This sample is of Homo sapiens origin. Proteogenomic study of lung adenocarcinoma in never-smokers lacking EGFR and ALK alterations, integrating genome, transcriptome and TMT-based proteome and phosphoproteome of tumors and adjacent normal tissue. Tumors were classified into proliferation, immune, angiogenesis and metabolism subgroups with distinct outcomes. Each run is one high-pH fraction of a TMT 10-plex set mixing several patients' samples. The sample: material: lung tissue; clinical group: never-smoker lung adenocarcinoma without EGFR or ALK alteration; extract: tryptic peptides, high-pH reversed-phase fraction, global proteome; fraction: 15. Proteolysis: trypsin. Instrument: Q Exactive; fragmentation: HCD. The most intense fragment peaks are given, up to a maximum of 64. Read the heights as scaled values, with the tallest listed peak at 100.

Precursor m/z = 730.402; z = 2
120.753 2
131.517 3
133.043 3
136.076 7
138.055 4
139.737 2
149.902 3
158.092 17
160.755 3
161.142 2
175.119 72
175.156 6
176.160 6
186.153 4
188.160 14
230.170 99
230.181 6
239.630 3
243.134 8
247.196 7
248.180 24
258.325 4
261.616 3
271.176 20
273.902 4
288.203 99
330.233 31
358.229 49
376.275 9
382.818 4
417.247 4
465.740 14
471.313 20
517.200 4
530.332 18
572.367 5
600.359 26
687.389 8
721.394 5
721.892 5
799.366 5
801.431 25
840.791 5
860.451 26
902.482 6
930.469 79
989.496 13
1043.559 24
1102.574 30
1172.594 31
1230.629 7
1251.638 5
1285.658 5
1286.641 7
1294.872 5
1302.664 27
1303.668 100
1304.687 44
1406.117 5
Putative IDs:
1. (+229.16)-QLESNEIEIR [99%]
Mods: a TMT 6/10/11-plex tag on the N-terminus
Molecular formula: C59[13C]4H107N16[15N]O22
Share of listed intensity explained: 67%
Bonds covered: 9 of 9
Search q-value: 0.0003
Taxon: Homo sapiens
Observed mass: 1458.789 Da
Order taken from the database: none
Peak assignments: 175.119 y1, 288.203 y2, 417.247 y3, 530.332 y4, 860.451 y7, 989.496 y8, 1102.574 y9, 358.229 b1, 471.313 b2, 600.359 b3, 687.389 b4, 801.431 b5, 930.469 b6, 1043.559 b7, 1172.594 b8, 158.092 y1-NH3, 271.176 y2-NH3, 330.233 a1, 572.367 a3, 902.482 a6, 721.394 prec-H2O^2+, 721.892 prec-NH3^2+, 243.134 LE internal, 230.170 tag ion